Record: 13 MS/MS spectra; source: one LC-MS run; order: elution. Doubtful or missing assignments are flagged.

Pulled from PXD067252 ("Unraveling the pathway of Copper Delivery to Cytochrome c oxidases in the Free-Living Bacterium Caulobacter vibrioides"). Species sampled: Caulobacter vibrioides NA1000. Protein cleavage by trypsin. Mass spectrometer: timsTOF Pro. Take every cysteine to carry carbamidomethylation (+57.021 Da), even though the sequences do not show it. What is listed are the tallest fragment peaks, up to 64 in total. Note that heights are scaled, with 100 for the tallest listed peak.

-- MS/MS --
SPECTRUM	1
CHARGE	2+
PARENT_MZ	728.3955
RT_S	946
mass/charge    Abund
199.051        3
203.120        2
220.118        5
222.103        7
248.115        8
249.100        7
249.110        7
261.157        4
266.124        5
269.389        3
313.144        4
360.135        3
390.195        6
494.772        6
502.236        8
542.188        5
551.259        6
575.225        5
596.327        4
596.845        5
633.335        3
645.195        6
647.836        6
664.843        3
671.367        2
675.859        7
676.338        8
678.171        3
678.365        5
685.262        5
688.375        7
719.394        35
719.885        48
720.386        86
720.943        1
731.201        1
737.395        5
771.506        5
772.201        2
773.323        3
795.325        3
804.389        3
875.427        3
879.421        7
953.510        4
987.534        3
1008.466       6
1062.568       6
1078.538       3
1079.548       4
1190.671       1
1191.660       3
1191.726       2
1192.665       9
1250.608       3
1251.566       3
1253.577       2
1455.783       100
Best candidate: QHPTVRPHLEGGK
Match confidence: 0.90
Theoretical neutral mass: 1454.7742 Da
Neutral mass: 1454.776 Da
Order taken from the database: Q1-H2, P3-R6, P7-H8, G11-K13
Identified fragments: y3+ (261.157) | y4+ (390.195) | y7+ (737.395) | y11+ (1190.671) | b2+ (266.124) | b6+ (719.394) | b8+ (953.510) | b2-H2O+ (248.115) | b2-NH3+ (249.100) | precursor-NH3++ (719.885) | precursor+ (1455.783)

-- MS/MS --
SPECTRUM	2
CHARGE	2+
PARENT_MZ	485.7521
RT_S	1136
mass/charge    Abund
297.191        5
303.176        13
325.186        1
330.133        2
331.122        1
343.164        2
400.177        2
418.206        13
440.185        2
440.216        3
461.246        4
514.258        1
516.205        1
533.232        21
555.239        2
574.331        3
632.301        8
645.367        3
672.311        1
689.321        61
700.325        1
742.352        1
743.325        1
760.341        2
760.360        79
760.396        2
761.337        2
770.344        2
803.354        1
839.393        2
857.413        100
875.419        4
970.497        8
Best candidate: IPAGVDDGAR
Match confidence: 0.99
Theoretical neutral mass: 969.4880 Da
Neutral mass: 969.490 Da
Order taken from the database: G8-R10
Identified fragments: y3+ (303.176) | y4+ (418.206) | y5+ (533.232) | y6+ (632.301) | y7+ (689.321) | y8+ (760.360) | y9+ (857.413) | y5-NH3+ (516.205) | y8-H2O+ (742.352) | precursor+ (970.497) | internal-PAGV (325.186) | internal-AGVD (343.164) | internal-PAGVD (440.216) | internal-PAGVDD (555.239)

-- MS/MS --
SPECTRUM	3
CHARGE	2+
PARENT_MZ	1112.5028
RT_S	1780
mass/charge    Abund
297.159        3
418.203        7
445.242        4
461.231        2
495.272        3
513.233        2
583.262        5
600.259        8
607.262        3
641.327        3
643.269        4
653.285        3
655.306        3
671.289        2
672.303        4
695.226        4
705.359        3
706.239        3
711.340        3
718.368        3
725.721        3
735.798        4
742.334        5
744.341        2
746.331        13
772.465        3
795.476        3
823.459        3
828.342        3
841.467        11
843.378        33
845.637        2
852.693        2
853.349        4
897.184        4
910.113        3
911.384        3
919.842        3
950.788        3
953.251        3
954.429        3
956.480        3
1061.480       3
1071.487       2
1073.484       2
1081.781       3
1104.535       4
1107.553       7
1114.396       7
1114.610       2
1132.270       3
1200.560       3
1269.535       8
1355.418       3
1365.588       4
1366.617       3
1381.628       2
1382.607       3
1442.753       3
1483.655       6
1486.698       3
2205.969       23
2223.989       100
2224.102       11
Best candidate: QAADVADAPDAQDLPPCADQR
Match confidence: 0.90
Theoretical neutral mass: 2222.9862 Da
Neutral mass: 2222.991 Da
Order taken from the database: Q1-D7, P9-D10, A11-Q12, P16-A18, D19-R21
Identified fragments: y3+ (418.203) | y6+ (746.331) | y7+ (843.378) | y8+ (956.480) | y9+ (1071.487) | b7+ (671.289) | b8+ (742.334) | b10+ (954.429) | b14+ (1381.628) | b7-H2O+ (653.285) | precursor+ (2223.989)

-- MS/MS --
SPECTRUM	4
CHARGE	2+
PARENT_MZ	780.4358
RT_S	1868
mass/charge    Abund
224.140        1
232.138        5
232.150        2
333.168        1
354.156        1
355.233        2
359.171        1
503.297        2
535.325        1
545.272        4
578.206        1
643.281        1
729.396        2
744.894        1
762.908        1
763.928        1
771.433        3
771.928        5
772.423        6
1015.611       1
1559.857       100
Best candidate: QLIVELYRPTDGR
Match confidence: 0.90
Theoretical neutral mass: 1558.8467 Da
Neutral mass: 1558.857 Da
Order taken from the database: Q1-I3, V4-R8, P9-D11, G12-R13
Identified fragments: y2+ (232.138) | y5+ (545.272) | b3+ (355.233) | b8+ (1015.611) | b2-H2O+ (224.140) | precursor-H2O++ (771.433) | precursor-NH3++ (771.928) | precursor+ (1559.857) | precursor-NH3++ M+1 (772.423)

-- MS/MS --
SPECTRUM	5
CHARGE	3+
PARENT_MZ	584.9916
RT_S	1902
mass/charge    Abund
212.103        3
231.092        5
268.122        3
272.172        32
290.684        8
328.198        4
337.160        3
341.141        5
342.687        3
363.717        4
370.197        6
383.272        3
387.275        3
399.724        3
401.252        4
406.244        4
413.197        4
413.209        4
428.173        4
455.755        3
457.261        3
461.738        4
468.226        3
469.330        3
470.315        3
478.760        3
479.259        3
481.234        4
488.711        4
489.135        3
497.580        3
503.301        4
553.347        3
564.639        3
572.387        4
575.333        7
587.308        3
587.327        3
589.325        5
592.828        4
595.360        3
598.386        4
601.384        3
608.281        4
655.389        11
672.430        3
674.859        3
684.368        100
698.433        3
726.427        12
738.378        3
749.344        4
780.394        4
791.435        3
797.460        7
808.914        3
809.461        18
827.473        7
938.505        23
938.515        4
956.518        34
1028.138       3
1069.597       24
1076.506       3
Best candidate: RLLSQGATELPVTDPR
Match confidence: 0.99
Theoretical neutral mass: 1751.9530 Da
Neutral mass: 1751.953 Da
Order taken from the database: R1-L3, Q5-G6, V12-D14, P15-R16
Identified fragments: y2+ (272.172) | y5+ (587.308) | y6+ (684.368) | y6++ (342.687) | y7+ (797.460) | b3+ (383.272) | b4+ (470.315) | b6+ (655.389) | b6++ (328.198) | b7+ (726.427) | b7++ (363.717) | b8+ (827.473) | b9+ (956.518) | b9++ (478.760) | b10+ (1069.597) | b5-H2O++ (290.684) | b8-H2O+ (809.461) | b9-H2O+ (938.505) | a7+ (698.433) | b9++ M+1 (479.259)

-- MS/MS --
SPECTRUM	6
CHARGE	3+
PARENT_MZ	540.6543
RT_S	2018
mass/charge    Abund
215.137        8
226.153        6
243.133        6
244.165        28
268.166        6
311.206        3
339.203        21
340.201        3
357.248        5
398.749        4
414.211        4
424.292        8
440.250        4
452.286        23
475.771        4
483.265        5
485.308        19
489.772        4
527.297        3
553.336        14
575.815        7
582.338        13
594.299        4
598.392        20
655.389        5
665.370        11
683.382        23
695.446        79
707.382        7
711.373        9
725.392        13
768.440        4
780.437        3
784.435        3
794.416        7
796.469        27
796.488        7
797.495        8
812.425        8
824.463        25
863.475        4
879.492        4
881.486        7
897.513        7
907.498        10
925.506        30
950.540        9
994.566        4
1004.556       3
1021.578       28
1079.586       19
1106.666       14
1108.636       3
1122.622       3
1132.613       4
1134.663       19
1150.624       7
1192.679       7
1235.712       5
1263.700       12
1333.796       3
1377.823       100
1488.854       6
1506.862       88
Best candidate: IEGARPTVTPLGAIPK
Match confidence: 0.99
Theoretical neutral mass: 1618.9406 Da
Neutral mass: 1618.941 Da
Order taken from the database: G3-R5, P6-T7, P15-K16
Identified fragments: y2+ (244.165) | y3+ (357.248) | y5+ (485.308) | y6+ (598.392) | y7+ (695.446) | y8+ (796.488) | y8++ (398.749) | y14+ (1377.823) | y15+ (1506.862) | b2+ (243.133) | b5+ (527.297) | b7+ (725.392) | b8+ (824.463) | b9+ (925.506) | b12+ (1192.679) | b13+ (1263.700) | y2-H2O+ (226.153) | y15-H2O+ (1488.854) | b7-H2O+ (707.382) | b9-H2O+ (907.498) | b10-H2O+ (1004.556) | a2+ (215.137) | a8+ (796.469) | a9+ (897.513) | a13+ (1235.712) | internal-PLG (268.166) | internal-PLGA (339.203) | internal-EGAR (414.211) | internal-PLGAI (452.286)

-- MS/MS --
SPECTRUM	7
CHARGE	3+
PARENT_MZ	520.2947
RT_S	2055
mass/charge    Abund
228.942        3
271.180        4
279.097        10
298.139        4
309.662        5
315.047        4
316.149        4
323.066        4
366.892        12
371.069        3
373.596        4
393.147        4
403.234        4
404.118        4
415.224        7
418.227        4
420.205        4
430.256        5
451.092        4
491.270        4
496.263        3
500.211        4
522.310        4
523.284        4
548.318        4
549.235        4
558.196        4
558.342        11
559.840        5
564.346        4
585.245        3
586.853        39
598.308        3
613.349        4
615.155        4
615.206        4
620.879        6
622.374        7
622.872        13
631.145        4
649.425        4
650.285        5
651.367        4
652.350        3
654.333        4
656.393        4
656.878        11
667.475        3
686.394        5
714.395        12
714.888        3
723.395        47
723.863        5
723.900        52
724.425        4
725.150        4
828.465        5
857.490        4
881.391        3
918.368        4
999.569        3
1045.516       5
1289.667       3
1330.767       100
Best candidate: LDSAGQLRPGYLLR
Match confidence: 0.90
Theoretical neutral mass: 1557.8627 Da
Neutral mass: 1557.862 Da
Order taken from the database: Q6-G10, Y11-R14
Identified fragments: y4+ (564.346) | y9++ (558.342) | y10++ (586.853) | y11++ (622.374) | y12+ (1330.767) | y13++ (723.395) | b3+ (316.149) | y2-NH3+ (271.180) | y7-NH3+ (857.490) | y12-H2O++ (656.878) | y13-H2O++ (714.395) | y13-NH3++ (714.888) | b3-H2O+ (298.139) | y13++ M+1 (723.900)

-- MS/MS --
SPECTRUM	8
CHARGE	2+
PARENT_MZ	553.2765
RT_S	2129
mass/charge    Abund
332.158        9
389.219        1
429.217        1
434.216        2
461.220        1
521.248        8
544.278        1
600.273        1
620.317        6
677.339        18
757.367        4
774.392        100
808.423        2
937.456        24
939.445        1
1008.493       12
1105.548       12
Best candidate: ALM(+15.99)AEGRGER
Match confidence: 0.60
Alternative assignments: anything else (confidence 0.40)
Neutral mass: 1104.538 Da
Identified fragments: y7+ (774.392) | y8++ (461.220) | b3+ (332.158) | y7-NH3+ (757.367) | y8-CH4SO++ (429.217) | precursor-H2O++ (544.278) | precursor+ (1105.548)

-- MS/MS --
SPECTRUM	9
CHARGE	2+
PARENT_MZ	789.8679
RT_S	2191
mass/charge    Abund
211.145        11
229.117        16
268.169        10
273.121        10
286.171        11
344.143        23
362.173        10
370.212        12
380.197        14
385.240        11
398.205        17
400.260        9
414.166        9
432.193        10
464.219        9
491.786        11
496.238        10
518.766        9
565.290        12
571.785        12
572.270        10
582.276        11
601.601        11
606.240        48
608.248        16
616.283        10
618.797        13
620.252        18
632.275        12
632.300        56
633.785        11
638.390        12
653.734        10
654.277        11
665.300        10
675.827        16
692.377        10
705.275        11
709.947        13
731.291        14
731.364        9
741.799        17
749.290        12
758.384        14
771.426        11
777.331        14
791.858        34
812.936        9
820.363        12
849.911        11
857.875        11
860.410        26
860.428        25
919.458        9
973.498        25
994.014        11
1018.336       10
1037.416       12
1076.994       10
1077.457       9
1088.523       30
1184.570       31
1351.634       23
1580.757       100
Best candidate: VEDFDIEVGEDGVR
Match confidence: 0.99
Theoretical neutral mass: 1577.7209 Da
Neutral mass: 1577.721 Da
Order taken from the database: V1-E2, G9-R14
Identified fragments: y6+ (632.300) | y7+ (731.364) | y8+ (860.410) | y9+ (973.498) | y10+ (1088.523) | b2+ (229.117) | b3+ (344.143) | b5+ (606.240)

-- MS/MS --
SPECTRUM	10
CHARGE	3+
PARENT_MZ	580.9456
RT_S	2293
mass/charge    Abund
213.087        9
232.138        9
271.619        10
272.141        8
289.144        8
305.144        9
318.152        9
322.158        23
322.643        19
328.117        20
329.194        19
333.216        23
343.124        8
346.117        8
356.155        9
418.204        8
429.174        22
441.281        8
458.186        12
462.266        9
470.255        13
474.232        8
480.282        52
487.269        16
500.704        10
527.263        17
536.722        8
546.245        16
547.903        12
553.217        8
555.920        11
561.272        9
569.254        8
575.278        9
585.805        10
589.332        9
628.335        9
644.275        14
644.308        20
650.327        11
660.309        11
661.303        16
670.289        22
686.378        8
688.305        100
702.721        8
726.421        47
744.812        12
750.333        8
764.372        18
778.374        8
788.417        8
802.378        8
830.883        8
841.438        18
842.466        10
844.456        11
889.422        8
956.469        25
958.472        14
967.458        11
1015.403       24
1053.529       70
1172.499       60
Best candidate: WRDETPDDFVFSVK
Match confidence: 0.90
Theoretical neutral mass: 1739.8155 Da
Neutral mass: 1739.815 Da
Order taken from the database: W1-T5, F9-V10, S12-K14
Identified fragments: y3+ (333.216) | y4+ (480.282) | y6+ (726.421) | y7+ (841.438) | y8+ (956.469) | y9+ (1053.529) | y9++ (527.263) | b5+ (688.305) | b8+ (1015.403) | y4-H2O+ (462.266) | b4-H2O+ (569.254) | b5-H2O+ (670.289) | a5+ (660.309) | precursor-NH3+++ (575.278) | internal-PD (213.087) | internal-PDD (328.117)

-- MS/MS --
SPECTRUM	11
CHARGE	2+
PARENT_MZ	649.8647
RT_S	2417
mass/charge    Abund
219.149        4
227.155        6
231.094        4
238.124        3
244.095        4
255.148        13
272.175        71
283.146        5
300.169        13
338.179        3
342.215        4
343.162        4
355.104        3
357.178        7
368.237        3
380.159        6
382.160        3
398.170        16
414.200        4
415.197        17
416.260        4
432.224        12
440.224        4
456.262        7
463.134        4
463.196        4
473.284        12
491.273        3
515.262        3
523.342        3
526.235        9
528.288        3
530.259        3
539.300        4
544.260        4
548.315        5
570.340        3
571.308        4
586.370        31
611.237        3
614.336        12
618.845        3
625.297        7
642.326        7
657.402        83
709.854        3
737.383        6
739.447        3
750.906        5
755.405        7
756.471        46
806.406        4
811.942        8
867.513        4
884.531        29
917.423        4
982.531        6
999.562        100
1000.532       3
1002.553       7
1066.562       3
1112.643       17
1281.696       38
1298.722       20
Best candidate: WIDQVALNLAR
Match confidence: 0.99
Theoretical neutral mass: 1297.7143 Da
Neutral mass: 1297.715 Da
Order taken from the database: N8-R11
Identified fragments: y4+ (473.284) | y5+ (586.370) | y6+ (657.402) | y7+ (756.471) | y8+ (884.531) | y9+ (999.562) | y10+ (1112.643) | b2+ (300.169) | b3+ (415.197) | b5+ (642.326) | y3-NH3+ (342.215) | y4-NH3+ (456.262) | y7-NH3+ (739.447) | y8-NH3+ (867.513) | y9-NH3+ (982.531) | y9-H2O++ (491.273) | y10-NH3++ (548.315) | b4-NH3+ (526.235) | b5-NH3+ (625.297) | a2+ (272.175) | precursor+ (1298.722) | internal-DQ (244.095) | internal-DQV (343.162) | internal-IDQ (357.178) | internal-DQVA (414.200)

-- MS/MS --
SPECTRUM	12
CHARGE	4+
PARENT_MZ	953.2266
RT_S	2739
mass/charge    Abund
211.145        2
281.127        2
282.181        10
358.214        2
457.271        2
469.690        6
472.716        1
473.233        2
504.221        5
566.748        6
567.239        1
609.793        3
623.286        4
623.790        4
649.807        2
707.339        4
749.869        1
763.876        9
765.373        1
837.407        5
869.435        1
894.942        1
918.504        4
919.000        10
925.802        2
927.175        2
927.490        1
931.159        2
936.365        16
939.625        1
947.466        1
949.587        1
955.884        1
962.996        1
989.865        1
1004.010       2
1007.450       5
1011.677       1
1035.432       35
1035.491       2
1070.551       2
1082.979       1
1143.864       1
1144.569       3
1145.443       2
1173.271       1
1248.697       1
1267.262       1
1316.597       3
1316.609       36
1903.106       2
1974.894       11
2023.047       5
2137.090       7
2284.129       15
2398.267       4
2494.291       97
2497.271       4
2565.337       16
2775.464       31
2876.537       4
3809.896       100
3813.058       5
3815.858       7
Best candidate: HHGETVCDVPLAPLFDDAPLYDRPWVQPALQPR
Match confidence: 0.90
Theoretical neutral mass: 3808.8784 Da
Neutral mass: 3808.877 Da
Order taken from the database: H1-D8, D16-A18, P19-R33
Identified fragments: y15++ (918.504) | y18+ (2137.090) | y19+ (2284.129) | y21+ (2494.291) | y22+ (2565.337) | y24+ (2775.464) | b8+ (936.365) | b9+ (1035.432) | b10++ (566.748) | b11++ (623.286) | b12+ (1316.609) | b13++ (707.339) | b14++ (763.876) | b15++ (837.407) | b18+ (1974.894) | b12-H2O++ (649.807) | precursor+ (3809.896) | internal-PL (211.145) | internal-PLA (282.181) | internal-PLF (358.214) | b11++ M+1 (623.790)

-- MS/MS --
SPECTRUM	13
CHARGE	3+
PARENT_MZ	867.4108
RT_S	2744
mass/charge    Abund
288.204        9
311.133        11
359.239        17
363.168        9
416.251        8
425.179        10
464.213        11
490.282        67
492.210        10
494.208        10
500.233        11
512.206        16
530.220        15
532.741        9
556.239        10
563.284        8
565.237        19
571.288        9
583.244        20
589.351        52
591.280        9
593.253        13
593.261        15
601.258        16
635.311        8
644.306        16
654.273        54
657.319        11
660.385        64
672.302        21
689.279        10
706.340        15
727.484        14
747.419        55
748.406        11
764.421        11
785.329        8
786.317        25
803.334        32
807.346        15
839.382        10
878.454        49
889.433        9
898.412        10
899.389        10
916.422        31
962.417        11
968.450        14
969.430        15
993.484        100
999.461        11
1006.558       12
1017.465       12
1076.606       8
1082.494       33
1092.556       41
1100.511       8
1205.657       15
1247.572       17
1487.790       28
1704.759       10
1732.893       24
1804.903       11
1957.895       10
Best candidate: EAQNSAAMLTTFNEVDMSAVMALR
Match confidence: 0.99
Theoretical neutral mass: 2599.2080 Da
Neutral mass: 2599.211 Da
Order taken from the database: E1-S5, T11-E14, L23-R24
Identified fragments: y2+ (288.204) | y3+ (359.239) | y4+ (490.282) | y5+ (589.351) | y6+ (660.385) | y7+ (747.419) | y8+ (878.454) | y9+ (993.484) | y10+ (1092.556) | b5+ (530.220) | b6+ (601.258) | b7+ (672.302) | b8+ (803.334) | b9+ (916.422) | b10+ (1017.465) | b3-H2O+ (311.133) | b4-H2O+ (425.179) | b5-H2O+ (512.206) | b6-H2O+ (583.244) | b8-H2O+ (785.329) | b8-NH3+ (786.317) | b9-H2O+ (898.412) | b9-NH3+ (899.389) | b10-H2O+ (999.461) | b11-H2O+ (1100.511) | b12-H2O+ (1247.572) | b16-H2O+ (1704.759) | internal-TFN (363.168) | internal-TTFN (464.213) | internal-TFNE (492.210)